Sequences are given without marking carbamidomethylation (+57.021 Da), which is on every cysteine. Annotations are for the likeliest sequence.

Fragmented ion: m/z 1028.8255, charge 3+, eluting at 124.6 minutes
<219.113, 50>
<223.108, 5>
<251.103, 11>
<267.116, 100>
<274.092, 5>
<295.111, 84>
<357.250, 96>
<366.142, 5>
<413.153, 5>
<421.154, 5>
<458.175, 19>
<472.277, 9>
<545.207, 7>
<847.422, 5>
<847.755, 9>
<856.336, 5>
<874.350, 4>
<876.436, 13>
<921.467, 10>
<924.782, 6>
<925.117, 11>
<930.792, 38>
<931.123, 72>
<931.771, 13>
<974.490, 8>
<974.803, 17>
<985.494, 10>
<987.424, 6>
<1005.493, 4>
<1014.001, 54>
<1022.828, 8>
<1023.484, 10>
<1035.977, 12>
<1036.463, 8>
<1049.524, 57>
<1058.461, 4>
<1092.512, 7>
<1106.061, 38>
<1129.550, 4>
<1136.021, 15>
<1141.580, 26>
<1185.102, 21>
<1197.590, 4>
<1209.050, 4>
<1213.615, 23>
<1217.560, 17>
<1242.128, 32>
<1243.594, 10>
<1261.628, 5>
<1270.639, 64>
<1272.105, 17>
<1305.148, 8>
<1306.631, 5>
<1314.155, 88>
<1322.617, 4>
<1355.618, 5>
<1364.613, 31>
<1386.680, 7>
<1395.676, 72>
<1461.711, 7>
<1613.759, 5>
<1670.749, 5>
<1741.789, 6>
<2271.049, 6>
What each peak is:
ion	m/z
YS-CO internal	223.11
YS internal	251.10
a2	267.12
b2	295.11
y3	357.25
b3	458.18
y4	472.28
b4	545.21
b9-H2O	856.34
b9	874.35
y28 3+	876.44
y17 2+	921.47
y29 3+	930.79
y29 3+ M+1	931.12
y19 2+	985.49
b10	987.42
y20-NH3 2+	1005.49
y20 2+	1014.00
p-H2O 3+	1022.83
b23 2+	1035.98
y21 2+	1049.52
b11	1058.46
y22 2+	1106.06
y9	1129.55
y23 2+	1141.58
y24 2+	1185.10
y25 2+	1213.62
y26 2+	1242.13
y27-H2O 2+	1261.63
y27 2+	1270.64
y28-H2O 2+	1305.15
y28 2+	1314.16
b28-H2O 2+	1355.62
b28 2+	1364.61
y11	1386.68
y29 2+	1395.68
Match: YMYSGGGSALAGGAGGGAGRKEDWNEIDPIK, probability 0.99
Formula: C133H202N38O45S
Error: +4.5 ppm
Protein match: Polypeptide N-acetylgalactosaminyltransferase 2 (GALNT2, Q10471)
Location: 22-52
Species: Homo sapiens
Precursor neutral mass: 3083.455 Da

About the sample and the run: Organism of origin: Homo sapiens. Recorded for this sample: material: glioblastoma cell line cells. Note that fragmentation was by HCD.